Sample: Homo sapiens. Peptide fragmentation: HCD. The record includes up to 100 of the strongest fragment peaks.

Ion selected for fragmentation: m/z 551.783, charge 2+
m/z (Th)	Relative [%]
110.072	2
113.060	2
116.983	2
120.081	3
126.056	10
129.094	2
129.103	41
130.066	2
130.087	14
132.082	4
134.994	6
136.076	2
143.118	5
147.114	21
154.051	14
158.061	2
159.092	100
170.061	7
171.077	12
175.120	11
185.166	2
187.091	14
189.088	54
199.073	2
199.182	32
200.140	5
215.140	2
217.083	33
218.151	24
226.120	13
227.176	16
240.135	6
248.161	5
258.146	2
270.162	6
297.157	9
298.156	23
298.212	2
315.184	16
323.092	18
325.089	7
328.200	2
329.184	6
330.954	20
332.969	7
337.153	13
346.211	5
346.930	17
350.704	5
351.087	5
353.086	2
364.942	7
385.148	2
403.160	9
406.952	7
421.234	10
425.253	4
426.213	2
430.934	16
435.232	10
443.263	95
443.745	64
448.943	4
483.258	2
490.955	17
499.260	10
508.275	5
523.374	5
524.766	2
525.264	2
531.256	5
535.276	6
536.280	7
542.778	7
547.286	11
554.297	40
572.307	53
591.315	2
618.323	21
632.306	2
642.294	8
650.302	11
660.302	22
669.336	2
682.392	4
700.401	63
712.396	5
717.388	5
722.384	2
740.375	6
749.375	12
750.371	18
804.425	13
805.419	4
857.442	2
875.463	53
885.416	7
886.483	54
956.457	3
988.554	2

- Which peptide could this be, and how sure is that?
  SEWKEPQAK
Posterior probability: 99%

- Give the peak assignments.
  129.103 y1-H2O | 130.087 y1-NH3 | 147.114 y1 | 159.092 immonium W | 189.088 a2 | 199.073 b2-H2O | 200.140 y2-H2O | 217.083 b2 | 218.151 y2 | 226.120 int(PQ) | 240.135 int(KE-H2O) | 258.146 int(KE) | 297.157 int(PQA) | 315.184 int(WK) | 328.200 y3-H2O | 329.184 y3-NH3 | 346.211 y3 | 350.704 y6++ | 385.148 b3-H2O | 403.160 b3 | 425.253 y4-H2O | 435.232 y7-NH3++ | 443.263 y4 | 443.745 y7++ | 483.258 int(KEPQ) | 499.260 y8-H2O++ | 531.256 b4 | 542.778 p-H2O++ | 554.297 y5-H2O | 572.307 y5 | 632.306 a5 | 642.294 b5-H2O | 660.302 b5 | 682.392 y6-H2O | 700.401 y6 | 885.416 b7 | 886.483 y7 | 956.457 b8

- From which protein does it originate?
  DNA damage-binding protein 1 (DDB1, Q16531), residues 488 to 496.

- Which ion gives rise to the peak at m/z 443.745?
  What appears at m/z 443.745 is y7++, namely the last 7 residues (WKEPQAK), charge 2+.